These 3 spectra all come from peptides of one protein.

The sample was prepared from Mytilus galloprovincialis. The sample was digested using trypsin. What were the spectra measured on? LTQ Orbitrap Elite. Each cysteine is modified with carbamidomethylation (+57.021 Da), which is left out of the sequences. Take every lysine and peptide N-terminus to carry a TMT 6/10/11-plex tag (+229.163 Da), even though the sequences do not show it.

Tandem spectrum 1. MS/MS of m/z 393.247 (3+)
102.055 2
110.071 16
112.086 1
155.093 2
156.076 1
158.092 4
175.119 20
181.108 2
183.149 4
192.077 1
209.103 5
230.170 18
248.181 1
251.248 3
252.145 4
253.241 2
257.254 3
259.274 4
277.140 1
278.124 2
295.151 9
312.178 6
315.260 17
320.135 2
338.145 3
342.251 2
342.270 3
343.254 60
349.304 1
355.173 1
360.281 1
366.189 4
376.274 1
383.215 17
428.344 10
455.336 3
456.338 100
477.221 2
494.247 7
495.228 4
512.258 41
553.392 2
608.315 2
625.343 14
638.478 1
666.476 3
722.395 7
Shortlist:
* IIPIEAHR: 99%
Fragment matches: Imm-E at 102.055 | Imm-H at 110.071 | Imm-R-NH3 at 112.086 | y1-NH3 at 158.092 | y1 at 175.119 | int. AH-CO at 181.108 | int. AH at 209.103 | intact tag at 230.170 | y2-NH3 at 295.151 | y2 at 312.178 | a1 at 315.260 | int. EAH-H2O at 320.135 | int. EAH at 338.145 | b1 at 343.254 | y3-NH3 at 366.189 | y3 at 383.215 | a2 at 428.344 | b2 at 456.338 | y4-H2O at 494.247 | y4-NH3 at 495.228 | y4 at 512.258 | b3 at 553.392 | y5-NH3 at 608.315 | y5 at 625.343 | a4 at 638.478 | b4 at 666.476 | y6 at 722.395

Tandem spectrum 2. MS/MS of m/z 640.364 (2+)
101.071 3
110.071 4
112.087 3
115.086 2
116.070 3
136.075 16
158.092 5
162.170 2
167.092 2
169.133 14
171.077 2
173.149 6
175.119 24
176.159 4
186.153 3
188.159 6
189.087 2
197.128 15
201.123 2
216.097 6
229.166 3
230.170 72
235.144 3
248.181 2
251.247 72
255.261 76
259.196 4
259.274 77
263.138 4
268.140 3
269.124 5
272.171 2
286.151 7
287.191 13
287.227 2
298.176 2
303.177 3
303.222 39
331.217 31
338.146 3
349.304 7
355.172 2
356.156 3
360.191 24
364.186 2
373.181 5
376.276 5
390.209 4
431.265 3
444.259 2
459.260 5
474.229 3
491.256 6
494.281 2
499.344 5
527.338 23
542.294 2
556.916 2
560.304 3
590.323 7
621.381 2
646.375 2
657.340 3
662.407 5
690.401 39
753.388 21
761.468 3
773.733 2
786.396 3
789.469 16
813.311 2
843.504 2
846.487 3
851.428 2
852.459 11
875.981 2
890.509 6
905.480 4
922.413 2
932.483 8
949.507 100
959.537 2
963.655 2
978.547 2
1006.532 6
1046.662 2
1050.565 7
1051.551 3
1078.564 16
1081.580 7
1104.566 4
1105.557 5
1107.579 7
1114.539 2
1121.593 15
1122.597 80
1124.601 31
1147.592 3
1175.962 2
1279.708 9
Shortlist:
* TPVYVTSQR: 99%
Fragment matches: Imm-Q at 101.071 | Imm-R-NH3 at 112.087 | Imm-Y at 136.075 | y1-NH3 at 158.092 | y1 at 175.119 | intact tag at 230.170 | y2-NH3 at 286.151 | y2 at 303.177 | a1 at 303.222 | b1 at 331.217 | int. PVY at 360.191 | int. YVT at 364.186 | y3-NH3 at 373.181 | y3 at 390.209 | int. PVYV at 459.260 | y4-NH3 at 474.229 | y4 at 491.256 | a3 at 499.344 | b3 at 527.338 | int. PVYVT at 560.304 | y5 at 590.323 | a4 at 662.407 | b4 at 690.401 | y6 at 753.388 | b5 at 789.469 | y7 at 852.459 | b6 at 890.509 | y8-NH3 at 932.483 | y8 at 949.507 | b7-H2O at 959.537

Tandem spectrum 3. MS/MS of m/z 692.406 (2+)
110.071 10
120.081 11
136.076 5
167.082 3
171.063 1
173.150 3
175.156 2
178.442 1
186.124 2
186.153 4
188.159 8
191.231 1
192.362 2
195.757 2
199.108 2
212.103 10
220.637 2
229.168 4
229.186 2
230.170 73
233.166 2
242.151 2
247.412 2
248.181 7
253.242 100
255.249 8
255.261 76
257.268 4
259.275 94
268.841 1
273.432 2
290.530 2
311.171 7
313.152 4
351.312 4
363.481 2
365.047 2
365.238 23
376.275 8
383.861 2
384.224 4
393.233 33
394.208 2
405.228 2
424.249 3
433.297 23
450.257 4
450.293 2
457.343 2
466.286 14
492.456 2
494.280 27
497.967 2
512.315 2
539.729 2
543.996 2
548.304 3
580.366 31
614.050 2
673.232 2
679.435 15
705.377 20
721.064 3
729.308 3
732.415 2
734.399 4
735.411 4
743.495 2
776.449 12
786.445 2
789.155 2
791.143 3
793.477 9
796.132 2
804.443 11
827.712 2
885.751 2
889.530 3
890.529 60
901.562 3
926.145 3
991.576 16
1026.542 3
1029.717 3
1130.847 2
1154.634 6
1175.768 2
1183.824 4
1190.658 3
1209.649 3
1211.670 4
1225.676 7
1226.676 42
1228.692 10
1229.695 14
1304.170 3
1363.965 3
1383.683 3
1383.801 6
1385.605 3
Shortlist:
* YTPNVFGK: 99%
Fragment matches: Imm-F at 120.081 | Imm-Y at 136.076 | intact tag at 230.170 | int. PNV at 311.171 | int. TPN at 313.152 | a1 at 365.238 | y1 at 376.275 | b1 at 393.233 | y2 at 433.297 | a2 at 466.286 | b2 at 494.280 | y3 at 580.366 | y4 at 679.435 | b4 at 705.377 | y5-NH3 at 776.449 | y5 at 793.477 | b5 at 804.443 | y6 at 890.529 | y7 at 991.576 | prec at 1383.801

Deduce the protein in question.
Dynein heavy chain, axonemal (MGAL_10B089675, A0A8B6FDU3).

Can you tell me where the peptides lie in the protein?
YTPNVFGK (362-369), IIPIEAHR (1239-1246), TPVYVTSQR (1255-1263).

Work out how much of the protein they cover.
The coverage comes to 25 of 1298 residues, or 2%.